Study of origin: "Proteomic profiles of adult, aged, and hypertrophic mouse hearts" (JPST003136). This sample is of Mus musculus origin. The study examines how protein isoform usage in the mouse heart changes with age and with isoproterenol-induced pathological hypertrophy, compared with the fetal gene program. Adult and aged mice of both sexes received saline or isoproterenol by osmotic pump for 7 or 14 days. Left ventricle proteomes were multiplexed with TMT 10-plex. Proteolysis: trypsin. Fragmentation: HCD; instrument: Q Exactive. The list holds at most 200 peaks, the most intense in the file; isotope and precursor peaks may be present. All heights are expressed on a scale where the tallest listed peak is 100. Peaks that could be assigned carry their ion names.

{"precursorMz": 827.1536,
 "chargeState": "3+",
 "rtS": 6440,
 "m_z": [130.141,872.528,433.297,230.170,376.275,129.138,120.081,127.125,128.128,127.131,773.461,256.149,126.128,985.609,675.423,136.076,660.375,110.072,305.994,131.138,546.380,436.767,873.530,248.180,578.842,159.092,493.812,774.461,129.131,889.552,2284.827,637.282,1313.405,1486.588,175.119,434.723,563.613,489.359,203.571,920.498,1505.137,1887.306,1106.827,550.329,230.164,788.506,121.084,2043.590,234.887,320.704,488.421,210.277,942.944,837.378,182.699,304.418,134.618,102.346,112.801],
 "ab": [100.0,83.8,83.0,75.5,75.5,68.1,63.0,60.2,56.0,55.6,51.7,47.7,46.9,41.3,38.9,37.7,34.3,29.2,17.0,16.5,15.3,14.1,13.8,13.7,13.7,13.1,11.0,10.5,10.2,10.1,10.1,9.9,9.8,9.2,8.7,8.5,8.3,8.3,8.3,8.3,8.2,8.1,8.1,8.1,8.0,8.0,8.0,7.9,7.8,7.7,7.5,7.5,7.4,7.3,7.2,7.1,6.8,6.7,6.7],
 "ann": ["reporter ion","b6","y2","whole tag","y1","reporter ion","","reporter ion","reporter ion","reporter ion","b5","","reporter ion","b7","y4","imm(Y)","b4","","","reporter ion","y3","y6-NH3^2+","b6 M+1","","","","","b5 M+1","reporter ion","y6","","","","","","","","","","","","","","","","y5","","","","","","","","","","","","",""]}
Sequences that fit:
* [+229.1629]-TITDIVLNGTAYVTLEIGK[+229.1629], 0.99
Formula: C107[13C]8H193N23[15N]2O34 | Theoretical neutral mass: 2478.4351 Da | Precursor mass error: +1.6 ppm | Backbone bonds with an ion: 10 of 18 | Protein: 2,4-dienoyl-CoA reductase [(3E)-enoyl-CoA-producing], mitochondrial (Decr1, Q9CQ62) | Position in protein: 163-181 | Neutral mass: 2478.439 Da